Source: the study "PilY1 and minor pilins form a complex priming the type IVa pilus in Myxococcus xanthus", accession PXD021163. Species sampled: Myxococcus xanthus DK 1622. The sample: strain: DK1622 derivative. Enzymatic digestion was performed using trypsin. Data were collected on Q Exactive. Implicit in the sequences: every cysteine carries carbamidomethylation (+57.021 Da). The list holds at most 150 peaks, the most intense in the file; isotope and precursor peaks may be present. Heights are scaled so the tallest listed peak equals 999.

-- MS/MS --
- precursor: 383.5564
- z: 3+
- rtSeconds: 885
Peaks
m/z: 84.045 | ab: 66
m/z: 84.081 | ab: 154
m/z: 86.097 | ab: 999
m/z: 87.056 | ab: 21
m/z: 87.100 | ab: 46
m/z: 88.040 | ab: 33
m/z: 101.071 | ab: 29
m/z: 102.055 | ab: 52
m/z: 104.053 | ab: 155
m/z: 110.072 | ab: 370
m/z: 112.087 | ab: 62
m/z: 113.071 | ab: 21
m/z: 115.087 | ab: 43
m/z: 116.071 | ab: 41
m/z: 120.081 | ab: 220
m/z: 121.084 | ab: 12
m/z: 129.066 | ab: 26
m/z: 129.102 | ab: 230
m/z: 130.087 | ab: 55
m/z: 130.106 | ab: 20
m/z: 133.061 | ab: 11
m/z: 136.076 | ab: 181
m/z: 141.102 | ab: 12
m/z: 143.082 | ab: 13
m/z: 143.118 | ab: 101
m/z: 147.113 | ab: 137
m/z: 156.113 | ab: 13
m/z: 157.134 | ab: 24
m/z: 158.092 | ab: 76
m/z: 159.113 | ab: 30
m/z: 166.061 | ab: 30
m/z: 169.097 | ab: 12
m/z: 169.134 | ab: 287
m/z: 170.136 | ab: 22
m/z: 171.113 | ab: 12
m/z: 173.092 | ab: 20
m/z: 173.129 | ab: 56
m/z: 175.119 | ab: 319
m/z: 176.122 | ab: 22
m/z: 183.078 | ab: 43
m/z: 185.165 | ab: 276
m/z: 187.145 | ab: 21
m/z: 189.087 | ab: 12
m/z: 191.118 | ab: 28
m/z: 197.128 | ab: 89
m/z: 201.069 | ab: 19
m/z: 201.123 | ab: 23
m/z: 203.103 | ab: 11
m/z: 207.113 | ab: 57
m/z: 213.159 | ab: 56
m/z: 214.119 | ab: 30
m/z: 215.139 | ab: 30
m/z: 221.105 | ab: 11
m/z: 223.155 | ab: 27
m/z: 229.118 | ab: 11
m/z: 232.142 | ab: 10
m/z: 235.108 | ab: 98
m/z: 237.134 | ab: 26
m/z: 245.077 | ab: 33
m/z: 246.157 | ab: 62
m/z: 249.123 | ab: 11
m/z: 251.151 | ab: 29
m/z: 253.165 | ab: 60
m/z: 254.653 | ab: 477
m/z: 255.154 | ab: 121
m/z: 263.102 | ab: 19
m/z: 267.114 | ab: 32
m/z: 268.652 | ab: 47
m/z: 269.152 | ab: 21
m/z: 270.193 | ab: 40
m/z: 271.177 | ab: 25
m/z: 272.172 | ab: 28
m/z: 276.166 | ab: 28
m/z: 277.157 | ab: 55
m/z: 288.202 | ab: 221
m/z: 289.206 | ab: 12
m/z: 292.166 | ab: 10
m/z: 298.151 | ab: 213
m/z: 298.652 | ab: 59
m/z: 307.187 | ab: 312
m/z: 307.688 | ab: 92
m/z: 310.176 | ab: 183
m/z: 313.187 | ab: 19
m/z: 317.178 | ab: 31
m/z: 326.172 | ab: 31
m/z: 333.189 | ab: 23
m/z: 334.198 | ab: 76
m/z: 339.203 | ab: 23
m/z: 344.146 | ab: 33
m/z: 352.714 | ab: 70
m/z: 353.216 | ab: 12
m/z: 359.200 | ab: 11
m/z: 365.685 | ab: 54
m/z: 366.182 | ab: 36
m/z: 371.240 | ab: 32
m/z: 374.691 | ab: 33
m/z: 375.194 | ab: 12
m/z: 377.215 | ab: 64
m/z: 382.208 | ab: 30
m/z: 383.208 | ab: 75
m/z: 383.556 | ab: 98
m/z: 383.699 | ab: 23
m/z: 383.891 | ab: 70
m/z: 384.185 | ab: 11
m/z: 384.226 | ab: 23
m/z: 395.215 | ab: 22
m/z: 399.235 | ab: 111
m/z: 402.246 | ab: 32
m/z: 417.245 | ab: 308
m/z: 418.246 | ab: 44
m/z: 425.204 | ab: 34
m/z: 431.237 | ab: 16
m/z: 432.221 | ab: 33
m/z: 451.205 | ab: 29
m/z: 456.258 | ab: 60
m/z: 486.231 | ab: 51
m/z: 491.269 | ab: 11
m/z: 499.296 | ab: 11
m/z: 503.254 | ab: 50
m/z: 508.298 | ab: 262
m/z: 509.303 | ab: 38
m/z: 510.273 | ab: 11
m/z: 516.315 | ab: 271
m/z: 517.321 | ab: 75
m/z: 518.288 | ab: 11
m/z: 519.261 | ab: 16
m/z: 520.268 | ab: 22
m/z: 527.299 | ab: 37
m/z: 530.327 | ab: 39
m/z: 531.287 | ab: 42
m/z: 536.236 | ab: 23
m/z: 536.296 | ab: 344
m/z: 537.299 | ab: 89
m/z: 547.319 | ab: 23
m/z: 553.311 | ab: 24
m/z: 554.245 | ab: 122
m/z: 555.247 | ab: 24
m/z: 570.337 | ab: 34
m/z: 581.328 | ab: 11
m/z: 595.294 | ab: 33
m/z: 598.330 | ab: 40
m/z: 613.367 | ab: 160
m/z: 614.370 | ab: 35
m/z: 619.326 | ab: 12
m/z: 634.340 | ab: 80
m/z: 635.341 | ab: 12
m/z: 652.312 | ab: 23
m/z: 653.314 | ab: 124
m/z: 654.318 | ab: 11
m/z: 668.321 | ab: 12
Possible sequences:
1. IREHPVELR | high, 99%
Modifications: none
Formula: C50H85N17O14
Bond coverage: 8 of 8
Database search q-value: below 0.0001
Neutral mass: 1147.647 Da
Fragment assignments: 175.119 = y1 +R, 288.202 = y2 +L, 417.245 = y3 +E, 516.315 = y4 +V, 613.367 = y5 +P, 307.187 = y5++, 518.288 = y8++ +REH, 270.193 = b2 +IR, 399.235 = b3 +E, 536.296 = b4 +H, 268.652 = b4++, 317.178 = b5++ +P, 431.237 = b7++ +VE, 158.092 = y1-NH3, 271.177 = y2-NH3, 253.165 = b2-NH3, 191.118 = b3-H2O++, 371.240 = a3, 508.298 = a4, 383.556 = prec+++, 326.172 = PVE internal, 84.045 = imm. E-H2O, 86.097 = imm. L/I, 102.055 = imm. E, 110.072 = imm. H, 112.087 = imm. R-NH3, 87.100 = imm. L/I 13C, 176.122 = y1 13C, 269.152 = b4++ 13C, 289.206 = y2 13C, 307.688 = y5++ 13C, 383.891 = prec+++ 13C, 384.226 = prec+++ 13C2, 418.246 = y3 13C, 509.303 = a4 13C, 517.321 = y4 13C, 537.299 = b4 13C, 614.370 = y5 13C